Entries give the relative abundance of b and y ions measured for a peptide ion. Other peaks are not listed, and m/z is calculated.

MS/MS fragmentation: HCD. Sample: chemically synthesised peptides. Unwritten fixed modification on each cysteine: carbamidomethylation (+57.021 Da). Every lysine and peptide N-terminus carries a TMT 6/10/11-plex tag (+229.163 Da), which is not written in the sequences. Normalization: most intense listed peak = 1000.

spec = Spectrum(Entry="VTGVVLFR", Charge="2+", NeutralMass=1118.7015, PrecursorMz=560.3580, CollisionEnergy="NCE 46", peak_mz=np.array([175.119, 322.187, 329.239, 430.286, 435.271, 487.308, 534.340, 586.376, 633.408, 685.445, 690.430, 791.477, 798.529]), int=np.array([720, 110, 220, 100, 80, 650, 60, 1000, 20, 430, 80, 160, 50]), annotation=["y(1)", "y(2)", "b(1)", "b(2)", "y(3)", "b(3)", "y(4)", "b(4)", "y(5)", "b(5)", "y(6)", "y(7)", "b(6)"])

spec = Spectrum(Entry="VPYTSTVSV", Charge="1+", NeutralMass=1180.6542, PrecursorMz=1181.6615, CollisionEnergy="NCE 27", peak_mz=np.array([205.118, 329.239, 426.291, 589.355, 593.314, 690.402, 777.434, 853.430, 878.482, 977.551, 1064.583]), int=np.array([10, 1000, 40, 200, 20, 250, 180, 860, 390, 710, 250]), annotation=["y(2)", "b(1)", "b(2)", "b(3)", "y(6)", "b(4)", "b(5)", "y(8)", "b(6)", "b(7)", "b(8)"])

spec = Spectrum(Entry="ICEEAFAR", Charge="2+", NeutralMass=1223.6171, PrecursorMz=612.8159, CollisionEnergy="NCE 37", peak_mz=np.array([175.119, 246.156, 343.254, 393.224, 464.262, 503.285, 593.304, 632.328, 722.347, 761.370, 832.407, 882.377, 979.476]), int=np.array([960, 90, 330, 70, 440, 200, 280, 370, 110, 760, 1000, 510, 400]), annotation=["y(1)", "y(2)", "b(1)", "y(3)", "y(4)", "b(2)", "y(5)", "b(3)", "y(6)", "b(4)", "b(5)", "y(7)", "b(6)"])

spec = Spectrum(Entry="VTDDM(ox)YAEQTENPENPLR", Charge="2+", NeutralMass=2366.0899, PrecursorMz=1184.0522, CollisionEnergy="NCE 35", peak_mz=np.array([175.119, 329.239, 385.256, 430.286, 499.299, 545.313, 660.340, 725.394, 807.376, 839.437, 968.480, 970.439, 1041.476, 1069.527, 1170.519, 1197.586, 1298.577, 1326.628, 1397.666, 1528.667, 1560.729, 1642.710, 1707.764]), int=np.array([242, 576, 273, 182, 455, 727, 1000, 424, 61, 424, 151, 91, 61, 212, 91, 242, 30, 212, 273, 30, 242, 61, 61]), annotation=["y(1)", "b(1)", "y(3)", "b(2)", "y(4)", "b(3)", "b(4)", "y(6)", "b(5)", "y(7)", "y(8)", "b(6)", "b(7)", "y(9)", "b(8)", "y(10)", "b(9)", "y(11)", "y(12)", "b(11)", "y(13)", "b(12)", "y(14)"])

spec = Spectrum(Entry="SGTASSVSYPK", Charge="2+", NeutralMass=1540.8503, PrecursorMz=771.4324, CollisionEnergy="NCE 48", peak_mz=np.array([317.202, 374.224, 376.276, 473.328, 475.271, 546.308, 633.341, 636.392, 720.373, 723.424, 819.441, 906.473]), int=np.array([360, 230, 310, 1000, 420, 350, 400, 70, 510, 70, 170, 170]), annotation=["b(1)", "b(2)", "y(1)", "y(2)", "b(3)", "b(4)", "b(5)", "y(3)", "b(6)", "y(4)", "b(7)", "b(8)"])

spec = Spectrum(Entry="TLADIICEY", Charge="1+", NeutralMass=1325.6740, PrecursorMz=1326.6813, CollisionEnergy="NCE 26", peak_mz=np.array([331.218, 444.302, 471.154, 515.339, 630.366, 743.450, 856.534, 996.471, 1016.565, 1145.607]), int=np.array([50, 110, 20, 170, 730, 790, 1000, 20, 370, 710]), annotation=["b(1)", "b(2)", "y(3)", "b(3)", "b(4)", "b(5)", "b(6)", "y(8)", "b(7)", "b(8)"])

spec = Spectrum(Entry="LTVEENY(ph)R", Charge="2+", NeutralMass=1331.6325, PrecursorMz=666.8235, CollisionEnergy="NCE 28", peak_mz=np.array([175.119, 343.254, 418.149, 444.302, 532.192, 543.370, 661.234, 672.413, 790.277, 801.456, 889.345, 915.498, 990.393, 1158.528]), int=np.array([380, 1000, 90, 330, 500, 400, 280, 550, 180, 420, 160, 130, 420, 180]), annotation=["y(1)", "b(1)", "y(2)", "b(2)", "y(3)", "b(3)", "y(4)", "b(4)", "y(5)", "b(5)", "y(6)", "b(6)", "y(7)", "b(7)"])

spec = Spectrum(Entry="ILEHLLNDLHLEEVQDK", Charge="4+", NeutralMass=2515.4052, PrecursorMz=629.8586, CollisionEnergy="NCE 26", peak_mz=np.array([310.184, 359.718, 361.724, 376.276, 418.266, 424.240, 474.808, 476.612, 491.303, 514.306, 531.829, 545.303, 557.321, 585.381, 589.343, 600.335, 613.833, 619.361, 633.358, 644.684, 645.885, 670.375, 676.044, 714.414, 718.430, 722.440, 727.888, 770.956, 784.910, 835.477, 841.452, 847.472, 897.994, 899.999, 949.533, 976.515, 1089.599]), int=np.array([100, 60, 390, 190, 310, 10, 110, 140, 480, 110, 30, 30, 320, 110, 290, 1000, 40, 600, 440, 30, 80, 200, 300, 260, 150, 100, 20, 70, 170, 90, 330, 110, 130, 330, 200, 90, 30]), annotation=["y(3)++", "y(4)++", "b(4)++", "y(1)", "b(5)++", "y(5)++", "b(6)++", "b(10)+++", "y(2)", "b(11)+++", "b(7)++", "y(7)++", "b(12)+++", "b(3)", "b(8)++", "b(13)+++", "y(8)++", "y(3)", "b(14)+++", "y(14)+++", "b(9)++", "y(9)++", "b(15)+++", "b(10)++", "y(4)", "b(4)", "y(10)++", "b(11)++", "y(11)++", "b(12)++", "y(12)++", "y(5)", "y(13)++", "b(13)++", "b(14)++", "y(6)", "y(7)"])

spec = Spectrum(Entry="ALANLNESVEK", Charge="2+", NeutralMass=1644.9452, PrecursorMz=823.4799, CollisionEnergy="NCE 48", peak_mz=np.array([301.207, 376.276, 414.291, 485.328, 505.318, 599.371, 604.387, 691.419, 712.456, 820.461, 826.498, 934.504, 955.541]), int=np.array([1000, 240, 540, 330, 110, 310, 30, 40, 50, 10, 50, 20, 20]), annotation=["b(1)", "y(1)", "b(2)", "b(3)", "y(2)", "b(4)", "y(3)", "y(4)", "b(5)", "y(5)", "b(6)", "y(6)", "b(7)"])

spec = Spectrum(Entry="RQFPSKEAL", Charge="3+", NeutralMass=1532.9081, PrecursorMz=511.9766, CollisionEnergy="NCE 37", peak_mz=np.array([132.102, 193.639, 203.139, 257.669, 331.203, 379.729, 386.271, 423.245, 437.266, 514.330, 574.829, 601.874, 661.398, 666.395, 701.914, 758.451, 776.472, 845.483, 873.524, 1020.593]), int=np.array([581, 387, 387, 709, 548, 258, 548, 161, 387, 129, 194, 258, 290, 452, 194, 129, 742, 194, 1000, 226]), annotation=["y(1)", "b(1)++", "y(2)", "b(2)++", "b(3)++", "b(4)++", "b(1)", "b(5)++", "y(6)++", "b(2)", "y(8)++", "b(6)++", "b(3)", "b(7)++", "b(8)++", "b(4)", "y(5)", "b(5)", "y(6)", "y(7)"])